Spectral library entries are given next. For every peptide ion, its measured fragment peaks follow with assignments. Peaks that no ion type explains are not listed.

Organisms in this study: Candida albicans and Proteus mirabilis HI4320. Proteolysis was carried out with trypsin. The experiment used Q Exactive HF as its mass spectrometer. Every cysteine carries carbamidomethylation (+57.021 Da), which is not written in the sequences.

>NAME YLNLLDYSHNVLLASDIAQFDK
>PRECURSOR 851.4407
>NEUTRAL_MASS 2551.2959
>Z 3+
                  m/z    Relative intensity            Annotation
=================================================================
              120.081                   105                imm(F)
              129.102                    72                y1-H2O
              130.086                    46                y1-NH3
              136.076                   999                imm(Y)
              147.113                    74                    y1
              185.129                    56               int. LA
              200.103                    68               int. AQ
              200.139                   141            int. LN-CO
              228.134                   154               int. LN
              249.159                   539                    a2
              262.138                    71                    y2
              277.155                   240                    b2
              387.187                    97             int. LASD
              391.199                   255                    b3
              409.208                   189                    y3
              476.288                    53                    a4
              504.276                    50                    b4
              519.257                    77                y4-H2O
              520.239                    86                y4-NH3
              537.267                    97                    y4
              608.304                   153                    y5
              721.383                    67                    y6
              923.454                    85                    y8
              994.479                   102                    y9
             1107.554                    82                   y10
Confidence: very high, 99%

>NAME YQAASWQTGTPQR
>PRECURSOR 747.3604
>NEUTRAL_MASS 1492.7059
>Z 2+
                  m/z    Relative intensity            Annotation
=================================================================
              136.076                   999                imm(Y)
              159.092                    77                imm(W)
              175.119                   202                    y1
              226.118                    67               int. PQ
              264.134                    56                    a2
              271.140                    39              int. QAA
              275.102                   158                b2-NH3
              292.129                   514                    b2
              363.166                   220                    b3
              383.204                   183                y3-NH3
              400.231                   237                    y3
              501.280                    39                    y4
              558.301                   132                    y5
              659.347                   210                    y6
              769.398                    38                y7-H2O
              770.380                    51                y7-NH3
              787.412                   253                    y7
              973.487                   141                    y8
             1060.518                   227                    y9
             1131.558                   161                   y10
             1202.593                   325                   y11
Confidence: very high, 99%